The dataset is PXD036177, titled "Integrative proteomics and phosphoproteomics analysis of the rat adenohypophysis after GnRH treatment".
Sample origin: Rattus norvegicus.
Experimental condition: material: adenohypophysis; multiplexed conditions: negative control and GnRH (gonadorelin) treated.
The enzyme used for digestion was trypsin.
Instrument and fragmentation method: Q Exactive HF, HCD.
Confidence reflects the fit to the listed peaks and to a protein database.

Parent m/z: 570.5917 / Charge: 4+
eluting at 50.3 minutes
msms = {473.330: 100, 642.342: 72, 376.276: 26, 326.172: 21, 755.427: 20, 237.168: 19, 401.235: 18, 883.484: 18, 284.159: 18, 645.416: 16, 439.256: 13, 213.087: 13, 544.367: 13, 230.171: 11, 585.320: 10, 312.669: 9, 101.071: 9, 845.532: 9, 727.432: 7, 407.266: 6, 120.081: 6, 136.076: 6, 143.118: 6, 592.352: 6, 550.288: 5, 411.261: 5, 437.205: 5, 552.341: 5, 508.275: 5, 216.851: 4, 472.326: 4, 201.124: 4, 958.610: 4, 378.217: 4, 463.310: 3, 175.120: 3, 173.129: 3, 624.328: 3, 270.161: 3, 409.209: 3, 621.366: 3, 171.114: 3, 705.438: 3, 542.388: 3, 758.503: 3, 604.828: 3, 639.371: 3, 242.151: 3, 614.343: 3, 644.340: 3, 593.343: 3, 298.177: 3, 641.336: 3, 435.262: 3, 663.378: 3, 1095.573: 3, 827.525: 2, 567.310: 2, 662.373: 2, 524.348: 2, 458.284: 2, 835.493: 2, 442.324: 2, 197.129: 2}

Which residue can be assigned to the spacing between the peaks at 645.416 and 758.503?
Observed 113.087, residue mass 113.084, matched to leucine or isoleucine (L/I).

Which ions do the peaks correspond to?
- 376.276: y1 +K[TMT6plex]
- 473.330: y2 +P
- 237.168: y2^2+
- 544.367: y3 +A
- 645.416: y4 +T
- 758.503: y5 +L
- 845.532: y6 +S
- 958.610: y7 +I
- 401.235: b2 +[TMT6plex]-GN
- 585.320: b4 +PS
- 642.342: b5 +G
- 755.427: b6 +I
- 883.484: b7 +Q
- 1095.573: b9 +PD
- 827.525: y6-18
- 567.310: b4-18
- 624.328: b5-18
- 614.343: a5
- 727.432: a6
- 143.118: internal GI-28
- 171.114: internal GI
- 173.129: internal IS-28
- 201.124: internal IS
- 213.087: internal PD
- 242.151: internal IQ
- 326.172: internal PDL
- 439.256: internal PDLL
- 552.341: internal PDLLI
- 639.371: internal PDLLIS
- 101.071: imm Q
- 230.171: cleaved tag

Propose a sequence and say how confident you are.
[TMT6plex]-GNPSGIQPDLLISLTAPK[TMT6plex]
Probability correct: 0.99
Not ruled out: none close